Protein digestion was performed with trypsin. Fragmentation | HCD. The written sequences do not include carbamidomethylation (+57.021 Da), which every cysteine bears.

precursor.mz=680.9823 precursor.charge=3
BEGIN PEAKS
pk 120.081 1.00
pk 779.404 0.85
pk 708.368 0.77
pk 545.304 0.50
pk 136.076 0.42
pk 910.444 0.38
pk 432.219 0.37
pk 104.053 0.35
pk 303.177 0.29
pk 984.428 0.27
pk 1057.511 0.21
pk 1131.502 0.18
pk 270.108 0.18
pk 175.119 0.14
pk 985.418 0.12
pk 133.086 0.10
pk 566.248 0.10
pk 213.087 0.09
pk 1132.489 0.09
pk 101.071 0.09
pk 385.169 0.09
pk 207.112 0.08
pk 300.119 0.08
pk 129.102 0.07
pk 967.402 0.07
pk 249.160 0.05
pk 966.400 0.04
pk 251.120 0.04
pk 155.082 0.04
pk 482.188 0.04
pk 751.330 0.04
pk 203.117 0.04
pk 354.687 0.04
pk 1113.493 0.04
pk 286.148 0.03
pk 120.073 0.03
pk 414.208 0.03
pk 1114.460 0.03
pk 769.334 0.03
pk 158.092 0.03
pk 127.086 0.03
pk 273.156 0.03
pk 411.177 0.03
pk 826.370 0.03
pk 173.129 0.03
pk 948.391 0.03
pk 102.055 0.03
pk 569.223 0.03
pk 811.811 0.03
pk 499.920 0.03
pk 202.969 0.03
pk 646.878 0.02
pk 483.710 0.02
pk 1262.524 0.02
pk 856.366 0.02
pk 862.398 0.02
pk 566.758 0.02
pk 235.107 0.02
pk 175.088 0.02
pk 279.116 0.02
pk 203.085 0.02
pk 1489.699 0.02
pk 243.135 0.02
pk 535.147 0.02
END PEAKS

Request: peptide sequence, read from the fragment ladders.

The precursor at m/z 680.9823 with charge 3+ has a neutral mass of 2039.925 Da.

Stepping through the y ions from the C-terminus, beginning from water plus a proton (19.018):
y1 175.119: +156.101 = R
y2 303.177: +128.058 = Q
y3 432.219: +129.042 = E
y4 545.304: +113.085 = L/I
y5 708.368: +163.064 = Y
y6 779.404: +71.036 = A
y7 910.444: +131.040 = M
y8 1057.511: +147.067 = F
Difference between MH+ and the last y ion: 983.42 = a gap, left open

Take a proton (1.007) as the start and read the b series from the N-terminus:
b2 155.082: +154.075 = possibly G + P
b3 270.108: +115.026 = D
b5 482.188: +212.080 = possibly D + P
b6 569.223: +87.035 = S
b8 769.334: +200.111 = possibly L/I + S, or T + V
b9 856.366: +87.032 = S
b10 984.428: +128.062 = Q
b11 1131.502: +147.074 = F
b12 1262.524: +131.022 = M

Putting the steps together: [154.075 Da]D[212.080 Da]S[200.111 Da]SQFMAYLEQR. This is not a full sequence. Any L could be I.

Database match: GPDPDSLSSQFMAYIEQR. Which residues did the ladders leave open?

GP accounts for the 154.075 gap (calc. 154.074).
PD accounts for the 212.080 gap (calc. 212.080).
LS accounts for the 200.111 gap (calc. 200.116).
Whole peptide: calculated 2039.926 Da, measured 2039.925.

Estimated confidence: almost certain, 99%
Assignments: {"101.071": "Q immonium", "102.055": "E immonium", "104.053": "M immonium", "120.081": "F immonium", "127.086": "a2", "136.076": "Y immonium", "155.082": "b2", "158.092": "y1-NH3", "175.088": "internal MA-CO", "175.119": "y1", "203.085": "internal MA", "207.112": "internal AY-CO", "213.087": "internal PD", "235.107": "internal AY", "243.135": "internal IE", "251.120": "internal FM-CO", "270.108": "b3", "273.156": "y4++", "279.116": "internal FM", "286.148": "y2-NH3", "300.119": "internal PDS", "303.177": "y2", "354.687": "y5++", "414.208": "y3-H2O", "432.219": "y3", "482.188": "b5", "545.304": "y4", "569.223": "b6", "708.368": "y5", "751.330": "b8-H2O", "769.334": "b8", "779.404": "y6", "856.366": "b9", "910.444": "y7", "967.402": "b10-NH3", "984.428": "b10", "1057.511": "y8", "1113.493": "b11-H2O", "1114.460": "b11-NH3", "1131.502": "b11", "1262.524": "b12"}